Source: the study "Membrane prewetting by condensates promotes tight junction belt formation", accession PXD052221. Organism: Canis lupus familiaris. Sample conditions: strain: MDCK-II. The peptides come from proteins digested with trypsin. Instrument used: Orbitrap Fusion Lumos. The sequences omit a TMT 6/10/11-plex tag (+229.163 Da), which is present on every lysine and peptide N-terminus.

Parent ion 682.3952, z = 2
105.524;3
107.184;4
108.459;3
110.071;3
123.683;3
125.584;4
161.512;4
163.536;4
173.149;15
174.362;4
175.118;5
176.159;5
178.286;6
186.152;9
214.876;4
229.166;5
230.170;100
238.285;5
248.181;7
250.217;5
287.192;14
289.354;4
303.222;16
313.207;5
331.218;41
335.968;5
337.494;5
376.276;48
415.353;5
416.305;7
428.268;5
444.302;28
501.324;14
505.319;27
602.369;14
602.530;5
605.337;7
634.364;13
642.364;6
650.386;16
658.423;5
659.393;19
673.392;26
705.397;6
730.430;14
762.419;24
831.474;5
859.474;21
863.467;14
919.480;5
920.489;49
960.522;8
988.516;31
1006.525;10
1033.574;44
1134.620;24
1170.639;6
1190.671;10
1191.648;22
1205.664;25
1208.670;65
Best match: TLGTGAEEK
Conf.: firm, 99%
Elemental formula: C53[13C]8H104N12[15N]2O20; Calculated monoisotopic mass: 1362.7760 Da; Precursor mass error: -0.1 ppm; Bonds covered: 8 of 8; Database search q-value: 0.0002; Species: Canis lupus; Neutral mass: 1362.776 Da; Residues whose order the peaks leave open: none
Matched peaks:
230.170 cleaved tag
303.222 a1
331.218 b1
376.276 y1
416.305 a2
444.302 b2
501.324 b3
505.319 y2
602.369 b4
634.364 y3
659.393 b5
673.392 precursor-H2O(2+)
705.397 y4
730.430 b6
762.419 y5
831.474 a7
859.474 b7
863.467 y6
920.489 y7
960.522 a8
988.516 b8
1033.574 y8